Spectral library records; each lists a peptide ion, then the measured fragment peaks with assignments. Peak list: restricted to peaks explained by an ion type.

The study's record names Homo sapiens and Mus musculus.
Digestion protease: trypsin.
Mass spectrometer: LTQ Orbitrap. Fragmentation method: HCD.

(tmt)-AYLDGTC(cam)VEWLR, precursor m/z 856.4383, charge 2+
133.043 ... 145 imm C(cam)
136.076 ... 166 imm Y
158.092 ... 103 y1-NH3
159.091 ... 348 imm W
175.119 ... 551 y1
230.170 ... 232 tag ion
271.176 ... 113 y2-NH3
288.203 ... 81 y2
301.213 ... 399 b1
436.281 ... 153 a2
457.255 ... 96 y3-NH3
464.276 ... 325 b2
474.282 ... 277 y3
577.359 ... 167 b3
692.386 ... 469 b4
749.407 ... 132 b5
832.443 ... 102 b6-H2O
850.454 ... 196 b6
982.490 ... 125 a7
1010.485 ... 256 b7
1020.491 ... 999 y8
1109.552 ... 93 b8
1135.518 ... 159 y9
1238.594 ... 205 b9
1248.601 ... 106 y10
1411.664 ... 120 y11
Probability: 99%